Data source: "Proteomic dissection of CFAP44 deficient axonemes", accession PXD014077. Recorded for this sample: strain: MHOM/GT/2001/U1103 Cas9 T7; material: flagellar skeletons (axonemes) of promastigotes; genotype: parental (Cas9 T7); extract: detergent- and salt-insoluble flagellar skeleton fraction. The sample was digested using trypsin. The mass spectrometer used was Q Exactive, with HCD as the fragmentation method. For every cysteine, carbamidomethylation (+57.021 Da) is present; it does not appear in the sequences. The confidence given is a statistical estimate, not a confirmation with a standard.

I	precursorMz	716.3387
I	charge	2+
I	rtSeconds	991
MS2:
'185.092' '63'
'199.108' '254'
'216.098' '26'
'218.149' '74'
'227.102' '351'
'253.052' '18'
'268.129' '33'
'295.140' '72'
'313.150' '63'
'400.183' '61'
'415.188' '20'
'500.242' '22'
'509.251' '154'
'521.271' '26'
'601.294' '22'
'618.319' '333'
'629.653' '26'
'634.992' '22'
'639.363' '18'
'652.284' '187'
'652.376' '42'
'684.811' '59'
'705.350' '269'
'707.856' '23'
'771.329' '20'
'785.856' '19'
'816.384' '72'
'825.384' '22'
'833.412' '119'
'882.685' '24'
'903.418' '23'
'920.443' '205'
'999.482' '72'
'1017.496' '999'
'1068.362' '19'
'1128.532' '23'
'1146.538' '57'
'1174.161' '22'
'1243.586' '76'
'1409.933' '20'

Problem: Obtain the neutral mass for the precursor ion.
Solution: 1430.663 Da, from (m/z − 1.00728) × 2.

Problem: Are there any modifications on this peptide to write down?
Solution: Negative.

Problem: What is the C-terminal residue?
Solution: Arginine, R.

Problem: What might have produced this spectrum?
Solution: TSPEPSQSPSASTR, probability 99%

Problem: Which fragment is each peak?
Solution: 185.092 SP internal; 199.108 PE-CO internal; 216.098 SQ internal; 227.102 PE internal; 268.129 b3-H2O; 295.140 PSQ-H2O internal; 313.150 PSQ internal; 400.183 PSQS internal; 415.188 b4; 500.242 y10-H2O++; 509.251 y10++; 521.271 y5; 601.294 y6-NH3; 618.319 y6; 705.350 y7; 816.384 y8-NH3; 833.412 y8; 903.418 y9-NH3; 920.443 y9; 999.482 y10-H2O; 1017.496 y10; 1128.532 y11-H2O; 1146.538 y11; 1243.586 y12

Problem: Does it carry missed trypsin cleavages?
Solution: Missed sites: 0.

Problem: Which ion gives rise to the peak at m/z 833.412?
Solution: Peak m/z 833.412 -> y8: the last 8 residues (QSPSASTR), charge 1+.

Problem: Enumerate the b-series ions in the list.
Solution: b4.

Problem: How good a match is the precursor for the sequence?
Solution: -0.6 ppm, based on a calculated m/z of 716.3392.